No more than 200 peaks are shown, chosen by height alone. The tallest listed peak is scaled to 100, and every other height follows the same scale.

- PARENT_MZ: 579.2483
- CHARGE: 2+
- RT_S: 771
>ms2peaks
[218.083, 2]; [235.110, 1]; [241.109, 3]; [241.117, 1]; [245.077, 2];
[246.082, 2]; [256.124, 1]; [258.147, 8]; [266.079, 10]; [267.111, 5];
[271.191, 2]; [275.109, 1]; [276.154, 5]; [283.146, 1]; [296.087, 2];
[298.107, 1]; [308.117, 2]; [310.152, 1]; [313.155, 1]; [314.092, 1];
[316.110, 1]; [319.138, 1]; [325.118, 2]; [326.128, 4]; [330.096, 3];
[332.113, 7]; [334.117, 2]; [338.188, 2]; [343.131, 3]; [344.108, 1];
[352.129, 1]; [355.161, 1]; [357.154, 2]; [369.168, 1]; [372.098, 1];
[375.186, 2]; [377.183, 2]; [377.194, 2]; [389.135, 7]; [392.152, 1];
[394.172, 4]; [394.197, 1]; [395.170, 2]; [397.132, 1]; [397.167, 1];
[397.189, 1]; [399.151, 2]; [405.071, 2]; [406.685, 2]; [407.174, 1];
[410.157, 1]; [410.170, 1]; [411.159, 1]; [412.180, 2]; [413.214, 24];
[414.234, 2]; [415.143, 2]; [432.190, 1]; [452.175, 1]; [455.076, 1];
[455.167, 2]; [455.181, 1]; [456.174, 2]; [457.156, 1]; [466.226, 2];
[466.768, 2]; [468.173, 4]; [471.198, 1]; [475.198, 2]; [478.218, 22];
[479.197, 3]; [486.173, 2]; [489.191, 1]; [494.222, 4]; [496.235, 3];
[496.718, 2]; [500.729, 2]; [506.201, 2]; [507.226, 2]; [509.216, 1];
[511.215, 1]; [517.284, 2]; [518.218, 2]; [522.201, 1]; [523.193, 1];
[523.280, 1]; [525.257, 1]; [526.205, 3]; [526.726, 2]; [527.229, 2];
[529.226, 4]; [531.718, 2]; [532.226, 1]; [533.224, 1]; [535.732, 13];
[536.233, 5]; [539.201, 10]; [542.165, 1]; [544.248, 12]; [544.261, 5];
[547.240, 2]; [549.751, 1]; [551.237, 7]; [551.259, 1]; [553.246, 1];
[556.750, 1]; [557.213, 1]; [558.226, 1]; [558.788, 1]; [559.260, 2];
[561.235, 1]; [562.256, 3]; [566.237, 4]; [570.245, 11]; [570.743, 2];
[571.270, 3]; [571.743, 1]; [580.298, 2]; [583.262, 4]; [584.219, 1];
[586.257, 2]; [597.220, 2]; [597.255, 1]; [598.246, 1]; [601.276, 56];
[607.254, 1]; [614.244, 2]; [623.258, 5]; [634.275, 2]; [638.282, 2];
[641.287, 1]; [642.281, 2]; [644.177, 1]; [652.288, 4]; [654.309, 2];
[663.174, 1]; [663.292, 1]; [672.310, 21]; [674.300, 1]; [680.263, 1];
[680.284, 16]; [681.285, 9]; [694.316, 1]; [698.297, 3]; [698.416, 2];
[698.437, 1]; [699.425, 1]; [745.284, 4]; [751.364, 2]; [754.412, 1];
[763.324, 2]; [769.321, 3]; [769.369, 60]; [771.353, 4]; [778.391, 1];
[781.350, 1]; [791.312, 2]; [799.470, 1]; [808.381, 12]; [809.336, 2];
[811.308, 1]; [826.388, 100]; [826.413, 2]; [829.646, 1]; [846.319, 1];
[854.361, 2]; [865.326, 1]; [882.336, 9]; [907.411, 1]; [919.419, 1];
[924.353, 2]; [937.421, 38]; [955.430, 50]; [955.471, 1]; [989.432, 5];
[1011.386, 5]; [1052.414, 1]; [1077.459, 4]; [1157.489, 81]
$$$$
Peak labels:
mz,ion
826.388,y8
1157.489,precursor
769.369,y7
601.276,y5
955.430,y9
937.421,y9-H2O
413.214,y3
478.218,y9 2+
672.310,y6
535.732,y10 2+
544.248,y4
808.381,y8-H2O
570.245,precursor-H2O 2+
539.201,b6-H2O
882.336,b9
258.147,y2-H2O
332.113,b3
389.135,b4
536.233,y10 2+ isotope
623.258,internal-PAGMHE
276.154,y2
267.111,internal-HE
1011.386,b10
326.128,internal-GMH
468.173,b5-H2O
745.284,b8
529.226,a6
494.222,internal-PAGMH
583.262,y5-H2O
526.726,y10-H2O 2+
751.364,y7-H2O
654.309,y6-H2O
527.229,y10-H2O 2+ isotope
506.201,b10 2+
614.244,b7
570.743,precursor-H2O 2+ isotope
245.077,internal-DE
455.167,internal-GMHE
399.151,internal-DEGP
355.161,internal-EGPA
397.167,internal-AGMH
557.213,b6
Putative IDs:
  SDEGPAGMHEK [very high]
Molecular formula: C46H72N14O19S
Theoretical neutral mass: 1156.4819 Da
Share of listed intensity explained: 69%
Neutral mass: 1156.482 Da

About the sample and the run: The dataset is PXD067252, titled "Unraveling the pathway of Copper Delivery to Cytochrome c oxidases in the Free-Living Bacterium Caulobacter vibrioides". The biological material was derived from Caulobacter vibrioides NA1000. Experimental condition: strain: NA1000; material: whole cells. Digestion of the proteins employed trypsin. The mass spectrometer used for acquisition was timsTOF Pro.